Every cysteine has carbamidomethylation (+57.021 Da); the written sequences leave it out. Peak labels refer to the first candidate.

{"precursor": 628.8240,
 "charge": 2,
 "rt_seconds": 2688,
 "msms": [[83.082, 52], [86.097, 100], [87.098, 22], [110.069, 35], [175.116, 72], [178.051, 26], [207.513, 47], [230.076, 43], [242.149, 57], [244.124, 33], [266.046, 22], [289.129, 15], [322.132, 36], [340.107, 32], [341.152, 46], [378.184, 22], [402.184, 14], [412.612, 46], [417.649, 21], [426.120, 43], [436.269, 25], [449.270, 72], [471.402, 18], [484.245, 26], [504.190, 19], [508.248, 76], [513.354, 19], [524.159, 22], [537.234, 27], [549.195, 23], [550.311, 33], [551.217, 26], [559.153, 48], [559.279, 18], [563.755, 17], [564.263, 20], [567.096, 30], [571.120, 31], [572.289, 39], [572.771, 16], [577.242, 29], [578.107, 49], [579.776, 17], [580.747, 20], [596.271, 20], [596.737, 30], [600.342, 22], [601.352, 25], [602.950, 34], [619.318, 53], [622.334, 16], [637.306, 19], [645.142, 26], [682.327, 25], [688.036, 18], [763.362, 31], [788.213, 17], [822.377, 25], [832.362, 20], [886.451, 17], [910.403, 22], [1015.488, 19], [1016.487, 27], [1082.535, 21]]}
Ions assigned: 175.12 y1, 886.45 y7, 1015.49 y8, 572.29 y9 2+, 242.15 b2, 508.25 b4, 822.38 b7, 1082.54 b9, 86.10 immonium L/I, 110.07 immonium H
Match: IQEHQADFLR
Estimated confidence: 99%
Mods: none | Theoretical neutral mass: 1255.6309 Da | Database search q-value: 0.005 | Observed mass: 1255.633 Da | Termini: one end was not made by the enzyme

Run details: Biological source: Morus alba. Sample conditions: material: suspension culture cells; extract: total protein, phenol extraction, tryptic digest. The protease used was trypsin. MS/MS on 6550 iFunnel Q-TOF LC/MS, fragmentation by CID.